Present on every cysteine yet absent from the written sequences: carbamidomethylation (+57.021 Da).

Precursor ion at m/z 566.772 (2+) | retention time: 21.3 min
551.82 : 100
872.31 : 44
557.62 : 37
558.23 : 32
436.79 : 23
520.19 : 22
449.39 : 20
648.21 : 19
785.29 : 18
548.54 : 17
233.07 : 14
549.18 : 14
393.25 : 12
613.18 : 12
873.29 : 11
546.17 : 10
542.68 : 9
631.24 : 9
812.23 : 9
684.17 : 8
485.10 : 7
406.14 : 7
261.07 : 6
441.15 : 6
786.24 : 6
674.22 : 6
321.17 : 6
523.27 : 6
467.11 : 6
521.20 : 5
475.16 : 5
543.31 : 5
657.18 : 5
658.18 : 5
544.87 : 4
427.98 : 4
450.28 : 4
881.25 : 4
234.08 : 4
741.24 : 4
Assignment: [+26.0157]-SFSHQAGASSK
Reliability: 45%
Other contenders: anything else [55%]
Precursor neutral mass: 1131.529 Da
Peaks accounted for:
551.82 : 100 ?
872.31 : 44 y9
557.62 : 37 p-18^2+
558.23 : 32 ?
436.79 : 23 y9^2+
520.19 : 22 y6
449.39 : 20 ?
648.21 : 19 y7
785.29 : 18 y8
548.54 : 17 ?
233.07 : 14 a2
549.18 : 14 ?
393.25 : 12 y8^2+
613.18 : 12 b5
873.29 : 11 y9 isotope
546.17 : 10 ?
542.68 : 9 ?
631.24 : 9 y7-17
812.23 : 9 b8
684.17 : 8 b6
485.10 : 7 b4
406.14 : 7 ?
261.07 : 6 b2
441.15 : 6 ?
786.24 : 6 y8 isotope
674.22 : 6 ?
321.17 : 6 y3
523.27 : 6 ?
467.11 : 6 b4-18
521.20 : 5 y6 isotope
475.16 : 5 ?
543.31 : 5 ?
657.18 : 5 ?
658.18 : 5 ?
544.87 : 4 ?
427.98 : 4 ?
450.28 : 4 ?
881.25 : 4 b9-18
234.08 : 4 y2
741.24 : 4 b7

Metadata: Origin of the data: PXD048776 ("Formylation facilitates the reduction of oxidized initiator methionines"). In terms of species, the sample is from Escherichia coli. Experimental condition: method: C18 nanoLC, Orbitrap Fusion Lumos, positive mode, DDA CID. Proteolysis was carried out with trypsin. Fragmented using CID. Fragments were measured at unit resolution, so match them within 0.5 m/z.